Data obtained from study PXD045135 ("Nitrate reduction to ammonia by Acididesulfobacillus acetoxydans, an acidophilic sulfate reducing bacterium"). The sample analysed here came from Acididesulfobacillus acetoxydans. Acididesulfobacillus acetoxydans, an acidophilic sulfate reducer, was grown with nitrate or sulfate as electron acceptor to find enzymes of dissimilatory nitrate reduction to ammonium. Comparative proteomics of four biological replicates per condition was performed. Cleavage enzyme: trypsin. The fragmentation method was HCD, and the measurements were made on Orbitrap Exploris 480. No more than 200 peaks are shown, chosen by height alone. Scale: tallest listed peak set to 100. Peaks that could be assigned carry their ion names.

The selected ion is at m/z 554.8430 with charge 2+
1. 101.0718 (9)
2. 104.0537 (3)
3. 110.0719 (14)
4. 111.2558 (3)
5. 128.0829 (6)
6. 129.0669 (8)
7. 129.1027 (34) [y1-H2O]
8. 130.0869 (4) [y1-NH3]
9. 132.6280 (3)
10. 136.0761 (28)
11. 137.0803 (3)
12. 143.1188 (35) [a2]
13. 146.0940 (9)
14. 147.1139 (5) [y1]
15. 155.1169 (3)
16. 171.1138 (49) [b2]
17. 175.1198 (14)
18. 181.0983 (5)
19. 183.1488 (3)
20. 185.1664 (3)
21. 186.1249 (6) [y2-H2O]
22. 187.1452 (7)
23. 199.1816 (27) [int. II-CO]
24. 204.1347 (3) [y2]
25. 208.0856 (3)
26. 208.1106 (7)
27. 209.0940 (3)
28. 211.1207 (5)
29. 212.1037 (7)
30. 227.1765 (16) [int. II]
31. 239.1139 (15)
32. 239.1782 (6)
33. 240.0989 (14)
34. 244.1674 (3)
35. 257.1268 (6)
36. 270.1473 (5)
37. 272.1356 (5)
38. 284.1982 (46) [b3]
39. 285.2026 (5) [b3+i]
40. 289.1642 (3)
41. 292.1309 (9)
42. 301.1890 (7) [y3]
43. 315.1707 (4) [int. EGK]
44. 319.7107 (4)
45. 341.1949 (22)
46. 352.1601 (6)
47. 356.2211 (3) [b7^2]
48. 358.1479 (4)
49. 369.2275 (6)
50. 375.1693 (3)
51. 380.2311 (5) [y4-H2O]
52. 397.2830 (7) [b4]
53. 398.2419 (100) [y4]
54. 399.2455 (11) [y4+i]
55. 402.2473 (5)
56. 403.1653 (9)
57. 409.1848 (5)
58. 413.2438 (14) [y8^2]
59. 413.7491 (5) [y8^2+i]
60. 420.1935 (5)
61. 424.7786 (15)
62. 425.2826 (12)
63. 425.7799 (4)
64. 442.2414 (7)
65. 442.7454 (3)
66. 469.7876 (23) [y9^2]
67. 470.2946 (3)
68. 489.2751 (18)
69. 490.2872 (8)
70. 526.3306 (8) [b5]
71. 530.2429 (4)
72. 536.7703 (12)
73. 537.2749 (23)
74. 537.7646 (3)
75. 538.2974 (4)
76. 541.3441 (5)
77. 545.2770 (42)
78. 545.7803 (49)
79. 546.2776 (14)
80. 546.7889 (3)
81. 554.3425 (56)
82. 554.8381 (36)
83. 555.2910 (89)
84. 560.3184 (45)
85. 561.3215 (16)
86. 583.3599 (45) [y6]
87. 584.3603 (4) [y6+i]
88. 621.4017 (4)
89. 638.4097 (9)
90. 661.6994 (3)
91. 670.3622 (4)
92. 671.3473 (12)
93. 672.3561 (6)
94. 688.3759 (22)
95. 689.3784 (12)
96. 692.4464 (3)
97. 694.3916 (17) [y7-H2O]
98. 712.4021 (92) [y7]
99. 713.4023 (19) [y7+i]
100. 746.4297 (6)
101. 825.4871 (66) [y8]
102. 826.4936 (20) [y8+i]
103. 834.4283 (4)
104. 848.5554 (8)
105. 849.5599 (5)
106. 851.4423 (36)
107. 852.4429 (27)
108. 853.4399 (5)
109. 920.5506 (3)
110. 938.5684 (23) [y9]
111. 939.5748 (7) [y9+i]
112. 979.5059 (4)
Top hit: AVIIEGKPPGK (high)
Elemental formula: C51H89N13O14; Calculated mass: 1107.6652 Da; Precursor mass error: +5.6 ppm; Bond coverage: 8 of 10; Species: Acididesulfobacillus acetoxydans; Neutral mass: 1107.671 Da; Residues the ladder does not order: A1-V2, G6-K7
Probable co-eluting peptide: QQYQASLNR, 2+, precursor 554.28. Ions: y1 (175.1198) | b2 (257.1268) | y2 (289.1642) | y3 (402.2473) | y5 (560.3184) | y6 (688.3759) | y7 (851.4423) | y8 (979.5059)